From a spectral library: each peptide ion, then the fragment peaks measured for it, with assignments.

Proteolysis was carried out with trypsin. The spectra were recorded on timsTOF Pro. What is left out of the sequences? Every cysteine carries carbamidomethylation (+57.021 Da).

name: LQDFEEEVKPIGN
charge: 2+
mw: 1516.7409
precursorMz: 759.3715
peak_mz: [357.172,399.136,400.214,504.235,528.310,571.276,575.703,590.618,598.281,627.369,630.284,633.279,639.280,643.837,651.229,655.248,695.333,696.364,701.843,706.813,733.680,738.381,748.300,750.151,750.306,750.863,756.419,761.329,761.373,761.406,778.280,785.362,845.373,850.418,886.467,907.437,1014.497,1259.551,1276.589,1279.545]
abundance: [135,108,167,233,413,137,113,127,126,109,999,177,154,119,110,135,122,130,109,122,112,135,125,124,169,221,327,151,301,159,139,140,116,119,109,194,240,172,122,133]
label: ["b3",null,"y4","b4","y5",null,null,null,null,"y6","y11-NH3++","b5",null,null,null,null,null,null,null,null,null,null,null,null,null,null,"y7",null,null,null,null,null,null,null,null,null,"y9","y11-NH3","y11",null]
Confidence in the match: 99%

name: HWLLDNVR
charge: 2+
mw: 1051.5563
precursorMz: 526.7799
peak_mz: [229.167,250.099,257.110,278.137,290.158,296.148,302.154,324.144,343.156,388.227,390.224,393.351,398.203,398.684,419.215,436.650,437.225,442.221,453.744,456.241,469.201,477.286,503.247,508.767,511.241,511.256,551.309,555.299,568.203,599.307,616.332,617.327,665.326,680.336,685.312,685.388,724.359,729.418,915.491,917.518]
abundance: [35,32,43,34,114,283,46,282,160,241,78,45,30,34,153,34,36,36,36,32,67,40,75,43,40,40,35,60,31,34,426,43,48,35,40,30,45,999,568,85]
label: [null,null,null,null,null,"a2",null,"b2","internal-LDN","y3",null,null,null,null,"b3-H2O",null,"b3",null,null,"internal-LLDN",null,null,"y4",null,null,null,null,null,null,"y5-NH3","y5",null,"b5",null,null,null,null,"y6","y7",null]
Confidence in the match: 99%